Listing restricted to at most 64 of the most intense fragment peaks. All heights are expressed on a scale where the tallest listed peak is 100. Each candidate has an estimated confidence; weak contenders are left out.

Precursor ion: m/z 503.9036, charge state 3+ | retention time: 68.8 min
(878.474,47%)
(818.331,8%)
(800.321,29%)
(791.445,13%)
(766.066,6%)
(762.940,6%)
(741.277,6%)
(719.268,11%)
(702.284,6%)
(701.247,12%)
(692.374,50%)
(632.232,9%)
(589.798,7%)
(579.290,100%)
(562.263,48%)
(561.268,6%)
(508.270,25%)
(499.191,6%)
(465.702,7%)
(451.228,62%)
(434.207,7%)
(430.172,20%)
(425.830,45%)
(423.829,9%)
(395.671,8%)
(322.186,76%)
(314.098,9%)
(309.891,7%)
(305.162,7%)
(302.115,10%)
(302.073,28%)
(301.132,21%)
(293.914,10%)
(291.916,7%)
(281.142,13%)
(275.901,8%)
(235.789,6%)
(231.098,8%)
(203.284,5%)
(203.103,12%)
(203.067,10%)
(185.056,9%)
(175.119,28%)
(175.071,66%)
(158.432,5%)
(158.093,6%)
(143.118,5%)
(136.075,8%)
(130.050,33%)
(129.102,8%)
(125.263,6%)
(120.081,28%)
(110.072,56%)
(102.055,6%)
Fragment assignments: y1 +R (175.119), y2 +F (322.186), y3 +E (451.228), y4 +Q (579.290), y5 +I (692.374), y6 +V (791.445), y7 +S (878.474), y8(2+) +H (508.270), y9(2+) +Y (589.798), b2 +DS (203.067), b5 +EYH (632.232), b6 +S (719.268), b7 +V (818.331), y1-17 (158.093), y2-17 (305.162), y3-17 (434.207), y4-17 (562.263), y4-18(2+) (281.142), b2-18 (185.056), b3-18 (314.098), b6-18 (701.247), b7-18 (800.321), a2 (175.071), YH internal (301.132), EYH internal (430.172), imm(E) (102.055), imm(H) (110.072), imm(F) (120.081), imm(Y) (136.075)
Best hit: DSEYHSVIQEFR (0.99)
Theoretical neutral mass: 1508.6896 Da
Precursor mass error: -0.4 ppm
Bond coverage: 10 of 11
Measured neutral mass: 1508.689 Da
Residues the ladder does not order: D1-S2

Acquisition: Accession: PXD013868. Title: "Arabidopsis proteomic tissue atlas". Sampled organism(s): Arabidopsis thaliana. Sample conditions: strain: Columbia-0; genotype: wild type. Cleaved with trypsin. The peptide ions were fragmented by HCD; the mass spectrometer was Q Exactive HF.